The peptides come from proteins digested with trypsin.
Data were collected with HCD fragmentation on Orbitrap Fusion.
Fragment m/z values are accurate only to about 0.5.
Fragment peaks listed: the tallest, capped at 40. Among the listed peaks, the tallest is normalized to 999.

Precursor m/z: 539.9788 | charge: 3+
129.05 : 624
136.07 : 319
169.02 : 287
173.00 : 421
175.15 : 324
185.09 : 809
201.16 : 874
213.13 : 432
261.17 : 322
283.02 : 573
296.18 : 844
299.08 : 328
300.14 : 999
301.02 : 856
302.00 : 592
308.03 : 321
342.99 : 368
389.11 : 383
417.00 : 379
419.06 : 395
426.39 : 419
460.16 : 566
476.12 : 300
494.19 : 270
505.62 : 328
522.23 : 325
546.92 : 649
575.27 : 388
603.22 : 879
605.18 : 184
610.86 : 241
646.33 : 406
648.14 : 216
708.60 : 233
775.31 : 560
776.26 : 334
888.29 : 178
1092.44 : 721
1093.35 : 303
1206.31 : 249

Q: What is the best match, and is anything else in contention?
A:
  LSLVLGFLEADAKNK (confidence 99%)

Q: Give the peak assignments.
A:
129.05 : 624 [y(1)-H2O]
136.07 : 319 [none]
169.02 : 287 [none]
173.00 : 421 [a(2)]
175.15 : 324 [none]
185.09 : 809 [none]
201.16 : 874 [b(2)]
213.13 : 432 [none]
261.17 : 322 [y(2)]
283.02 : 573 [none]
296.18 : 844 [none]
299.08 : 328 [none]
300.14 : 999 [none]
301.02 : 856 [none]
302.00 : 592 [none]
308.03 : 321 [none]
342.99 : 368 [none]
389.11 : 383 [y(3)]
417.00 : 379 [none]
419.06 : 395 [none]
426.39 : 419 [none]
460.16 : 566 [y(4)]
476.12 : 300 [none]
494.19 : 270 [none]
505.62 : 328 [none]
522.23 : 325 [b(10)^2]
546.92 : 649 [y(10)^2]
575.27 : 388 [y(5)]
603.22 : 879 [y(11)^2]
605.18 : 184 [none]
610.86 : 241 [none]
646.33 : 406 [y(6)]
648.14 : 216 [none]
708.60 : 233 [none]
775.31 : 560 [y(7)]
776.26 : 334 [y(7) iso1]
888.29 : 178 [y(8)]
1092.44 : 721 [y(10)]
1093.35 : 303 [y(10) iso1]
1206.31 : 249 [none]